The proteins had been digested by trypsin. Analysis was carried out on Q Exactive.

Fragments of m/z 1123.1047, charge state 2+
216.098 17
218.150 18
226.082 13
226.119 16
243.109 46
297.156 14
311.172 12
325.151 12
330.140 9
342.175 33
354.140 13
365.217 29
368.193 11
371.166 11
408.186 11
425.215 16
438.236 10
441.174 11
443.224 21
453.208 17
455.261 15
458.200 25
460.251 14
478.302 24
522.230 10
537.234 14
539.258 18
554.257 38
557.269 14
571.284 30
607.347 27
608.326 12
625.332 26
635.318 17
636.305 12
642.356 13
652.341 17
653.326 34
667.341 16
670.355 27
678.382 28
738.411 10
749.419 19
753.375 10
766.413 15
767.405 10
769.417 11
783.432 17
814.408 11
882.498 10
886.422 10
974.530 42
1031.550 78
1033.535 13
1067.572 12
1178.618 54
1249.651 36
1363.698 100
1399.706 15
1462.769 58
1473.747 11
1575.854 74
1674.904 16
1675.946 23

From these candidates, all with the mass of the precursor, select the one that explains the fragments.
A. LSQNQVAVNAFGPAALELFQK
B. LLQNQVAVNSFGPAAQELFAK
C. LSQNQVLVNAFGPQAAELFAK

LSQNQVLVNAFGPQAAELFAK, listed as C.

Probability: 99%
Annotation:
mz,ion
216.098,int(SQ)
218.150,y2
226.119,int(PQ)
243.109,int(QN)
297.156,int(PQA)
311.172,b3-18
330.140,int(SQN)
342.175,int(NQV)
365.217,y3
368.193,int(PQAA)
371.166,int(QNQ)
425.215,b4-18
443.224,b4
455.261,int(NQVL)
458.200,int(SQNQ)
478.302,y4
554.257,b5-17
571.284,b5
607.347,y5
625.332,y12^2
642.356,a6
652.341,b6-18
653.326,b6-17
670.355,b6
678.382,y6
749.419,y7
766.413,b7-17
783.432,b7
882.498,b8
974.530,y9
1031.550,y10
1067.572,b10
1178.618,y11
1249.651,y12
1363.698,y13
1462.769,y14
1575.854,y15
1674.904,y16